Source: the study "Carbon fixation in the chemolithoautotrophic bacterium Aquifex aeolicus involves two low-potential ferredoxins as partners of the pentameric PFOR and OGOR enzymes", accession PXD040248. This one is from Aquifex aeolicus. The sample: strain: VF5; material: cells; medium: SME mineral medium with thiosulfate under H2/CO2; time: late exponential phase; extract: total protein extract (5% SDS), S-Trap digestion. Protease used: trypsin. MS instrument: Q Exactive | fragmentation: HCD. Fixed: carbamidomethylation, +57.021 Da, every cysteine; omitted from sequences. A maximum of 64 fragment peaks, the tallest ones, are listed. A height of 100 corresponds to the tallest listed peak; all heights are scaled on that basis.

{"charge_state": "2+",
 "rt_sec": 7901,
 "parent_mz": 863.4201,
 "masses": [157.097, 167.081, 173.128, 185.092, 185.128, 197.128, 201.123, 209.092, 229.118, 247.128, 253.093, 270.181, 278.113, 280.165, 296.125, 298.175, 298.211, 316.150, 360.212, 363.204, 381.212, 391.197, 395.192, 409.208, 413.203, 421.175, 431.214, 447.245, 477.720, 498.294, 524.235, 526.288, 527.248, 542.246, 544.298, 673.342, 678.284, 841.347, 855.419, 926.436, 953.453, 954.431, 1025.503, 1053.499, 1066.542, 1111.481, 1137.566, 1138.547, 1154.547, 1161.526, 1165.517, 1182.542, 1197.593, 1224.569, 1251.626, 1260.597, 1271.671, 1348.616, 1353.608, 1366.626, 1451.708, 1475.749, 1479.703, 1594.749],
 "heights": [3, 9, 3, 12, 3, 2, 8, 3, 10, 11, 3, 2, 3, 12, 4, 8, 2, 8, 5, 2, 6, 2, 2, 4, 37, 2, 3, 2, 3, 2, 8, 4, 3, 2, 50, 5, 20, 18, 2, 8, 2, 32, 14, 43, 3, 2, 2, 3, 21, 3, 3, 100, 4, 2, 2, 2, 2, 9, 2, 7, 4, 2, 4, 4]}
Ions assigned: 247.13 = y_2 +DI, 360.21 = y_3 +L, 447.25 = y_4 +S, 544.30 = y_5 +P, 673.34 = y_6 +E, 678.28 = b_5, 841.35 = b_6 +Y, 954.43 = b_7 +I, 477.72 = b_7 2+, 1053.50 = b_8 +V, 527.25 = b_8 2+, 1182.54 = b_9 +E, 1366.63 = b_11 +PS, 1479.70 = b_12 +L, 1594.75 = b_13 +D, 229.12 = y_2-H2O, 526.29 = y_5-H2O, 1165.52 = b_9-NH3, 1348.62 = b_11-H2O, 926.44 = a_7, 1025.50 = a_8, 1154.55 = a_9, 1451.71 = a_12, 157.10 = int(PS-CO), 167.08 = int(PS-H2O), 173.13 = int(SL-CO), 185.09 = int(PS), 201.12 = int(SL), 278.11 = int(NY), 280.17 = int(PSL-H2O), 298.18 = int(PSL), 316.15 = int(SLD), 413.20 = int(VEPS)
Interpretation: RENYDYIVEPSLDI
Assignment confidence: very strong
Modified residues: none | Bond coverage: 9 of 13 | Protein match: Diaminopimelate decarboxylase (lysA, O67262) | Protein's organism: Aquifex aeolicus | Residues whose order the peaks leave open: R1-D5